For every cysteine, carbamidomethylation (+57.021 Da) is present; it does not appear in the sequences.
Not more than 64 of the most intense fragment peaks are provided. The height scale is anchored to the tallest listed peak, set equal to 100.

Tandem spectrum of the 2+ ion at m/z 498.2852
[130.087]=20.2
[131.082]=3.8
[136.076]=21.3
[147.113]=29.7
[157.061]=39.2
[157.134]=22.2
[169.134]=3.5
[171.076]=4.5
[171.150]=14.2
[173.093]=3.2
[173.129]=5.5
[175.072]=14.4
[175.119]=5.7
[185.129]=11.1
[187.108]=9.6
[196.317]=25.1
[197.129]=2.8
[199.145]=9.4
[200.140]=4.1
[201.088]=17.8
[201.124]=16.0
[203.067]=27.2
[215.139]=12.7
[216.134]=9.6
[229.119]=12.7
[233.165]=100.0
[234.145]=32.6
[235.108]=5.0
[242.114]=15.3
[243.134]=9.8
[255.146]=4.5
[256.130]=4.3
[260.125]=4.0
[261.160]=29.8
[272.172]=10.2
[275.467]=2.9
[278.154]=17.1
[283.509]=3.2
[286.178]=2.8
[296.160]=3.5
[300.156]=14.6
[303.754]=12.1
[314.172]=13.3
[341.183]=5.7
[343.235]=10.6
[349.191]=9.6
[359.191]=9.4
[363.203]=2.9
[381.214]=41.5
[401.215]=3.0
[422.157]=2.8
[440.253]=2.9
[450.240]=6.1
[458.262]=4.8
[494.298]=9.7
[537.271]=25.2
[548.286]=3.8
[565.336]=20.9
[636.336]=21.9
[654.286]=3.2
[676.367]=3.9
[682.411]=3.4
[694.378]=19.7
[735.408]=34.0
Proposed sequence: FIVVSTAMK
Confidence in the match: confident
Modifications: none
Calculated monoisotopic mass: 994.5521 Da
Share of listed intensity explained: 37%
Backbone bonds with an ion: 7 of 8
Measured neutral mass: 994.556 Da
Stretches of unproven order: F1-I2
Peak annotations:
* 130.087 = y1-NH3
* 147.113 = y1
* 233.165 = a2
* 242.114 = internal STA-H2O
* 260.125 = internal STA
* 261.160 = b2
* 278.154 = y2
* 286.178 = internal VVS
* 349.191 = y3
* 359.191 = internal VSTA
* 450.240 = y4
* 537.271 = y5
* 636.336 = y6
* 735.408 = y7

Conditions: The sample analysed here came from Equus caballus. Conditions of this sample: material: dental pulp of cheek tooth; extract: guanidine hydrochloride extract. The enzyme used for digestion was trypsin. Spectra from Q Exactive HF.